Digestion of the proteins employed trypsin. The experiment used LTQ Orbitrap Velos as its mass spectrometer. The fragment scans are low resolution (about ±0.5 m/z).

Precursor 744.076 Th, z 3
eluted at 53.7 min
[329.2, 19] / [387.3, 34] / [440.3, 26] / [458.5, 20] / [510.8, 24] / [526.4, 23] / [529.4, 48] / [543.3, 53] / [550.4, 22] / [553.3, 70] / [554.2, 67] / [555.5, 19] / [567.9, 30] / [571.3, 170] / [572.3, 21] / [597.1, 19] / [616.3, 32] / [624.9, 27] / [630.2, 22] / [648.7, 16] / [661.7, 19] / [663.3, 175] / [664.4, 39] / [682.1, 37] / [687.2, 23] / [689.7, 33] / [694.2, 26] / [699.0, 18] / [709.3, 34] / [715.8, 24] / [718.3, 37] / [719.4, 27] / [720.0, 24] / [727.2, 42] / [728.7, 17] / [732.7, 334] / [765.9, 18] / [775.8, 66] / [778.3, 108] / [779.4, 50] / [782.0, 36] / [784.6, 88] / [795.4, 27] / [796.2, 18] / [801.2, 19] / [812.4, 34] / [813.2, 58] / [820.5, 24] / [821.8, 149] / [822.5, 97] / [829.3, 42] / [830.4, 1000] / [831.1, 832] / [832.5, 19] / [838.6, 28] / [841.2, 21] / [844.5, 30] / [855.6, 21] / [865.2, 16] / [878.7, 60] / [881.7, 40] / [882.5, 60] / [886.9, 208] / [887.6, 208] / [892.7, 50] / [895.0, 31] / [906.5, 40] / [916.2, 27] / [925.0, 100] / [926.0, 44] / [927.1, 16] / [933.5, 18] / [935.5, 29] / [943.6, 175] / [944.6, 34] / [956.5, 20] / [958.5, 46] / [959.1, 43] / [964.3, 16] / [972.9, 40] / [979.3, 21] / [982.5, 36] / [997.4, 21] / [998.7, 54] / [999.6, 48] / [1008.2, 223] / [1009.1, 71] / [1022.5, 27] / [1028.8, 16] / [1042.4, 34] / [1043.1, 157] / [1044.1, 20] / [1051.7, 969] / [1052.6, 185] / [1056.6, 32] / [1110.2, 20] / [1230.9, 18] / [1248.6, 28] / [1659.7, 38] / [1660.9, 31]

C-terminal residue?
R, that is, arginine.

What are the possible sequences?
* KSELLPAGWNNNKDLYVLR (prob. 99%)

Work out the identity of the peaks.
ion	m/z
y14++	830.4
y18++	1051.7
y17++	1008.2
y15++	886.9
y16++	943.6
y5	663.3
b5	571.3
y14-H2O++ or y14-NH3++	821.8
y6	778.3
b14++	784.6
b5-H2O	553.3
y7	906.5
y5 iso1	664.4
y14	1659.7
y13++	782.0
b9	982.5
y3	387.3
y14 iso1	1660.9
y9++	567.9
y10	1248.6
y10++	624.9
y4	550.4
b5 iso1	572.3

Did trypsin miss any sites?
Yes, 2; the enzyme did not cut after K1 and K13.